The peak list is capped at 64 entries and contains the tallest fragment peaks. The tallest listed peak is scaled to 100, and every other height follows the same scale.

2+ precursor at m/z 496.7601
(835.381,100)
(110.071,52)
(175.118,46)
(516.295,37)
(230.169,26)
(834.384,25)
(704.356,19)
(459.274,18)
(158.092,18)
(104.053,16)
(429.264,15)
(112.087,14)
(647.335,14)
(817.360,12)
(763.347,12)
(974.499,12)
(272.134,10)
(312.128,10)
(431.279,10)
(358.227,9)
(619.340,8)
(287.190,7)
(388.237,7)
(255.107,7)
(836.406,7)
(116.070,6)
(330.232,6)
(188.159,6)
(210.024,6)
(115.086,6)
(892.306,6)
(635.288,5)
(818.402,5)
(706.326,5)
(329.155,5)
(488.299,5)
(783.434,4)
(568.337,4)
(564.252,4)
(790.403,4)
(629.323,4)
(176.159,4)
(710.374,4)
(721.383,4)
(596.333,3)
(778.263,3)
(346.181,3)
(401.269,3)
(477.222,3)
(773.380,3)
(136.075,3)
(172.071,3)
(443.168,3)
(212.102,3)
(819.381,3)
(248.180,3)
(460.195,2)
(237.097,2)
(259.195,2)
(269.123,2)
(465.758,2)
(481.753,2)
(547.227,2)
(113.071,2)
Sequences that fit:
#1 (tmt)-GAASMGNR (99%)
Elemental formula: C36[13C]4H70N13[15N]O13S
Calculated monoisotopic mass: 991.5072 Da
Share of listed intensity explained: 45%
Cleavages seen: 7 of 7
Species: Nematostella vectensis
Residues the ladder does not order: none
Fragment assignments:
* 175.118 = y1
* 516.295 = b4
* 230.169 = cleaved tag
* 704.356 = b6
* 158.092 = y1-NH3
* 104.053 = imm M
* 429.264 = b3
* 112.087 = imm R-NH3
* 647.335 = b5
* 272.134 = y2-NH3
* 358.227 = b2
* 619.340 = a5
* 287.190 = b1
* 330.232 = a2
* 635.288 = y6
* 818.402 = b7
* 706.326 = y7
* 329.155 = y3-NH3
* 488.299 = a4
* 564.252 = y5
* 790.403 = a7
* 629.323 = b5-H2O
* 346.181 = y3
* 401.269 = a3
* 477.222 = y4
* 460.195 = y4-NH3
* 259.195 = a1
* 547.227 = y5-NH3

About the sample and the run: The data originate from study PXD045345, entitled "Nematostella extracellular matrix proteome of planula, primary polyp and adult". The biological material was derived from Nematostella vectensis. Recorded for this sample: material: decellularized mesoglea (extracellular matrix). The peptides come from proteins digested with trypsin. The spectra were recorded on Q Exactive.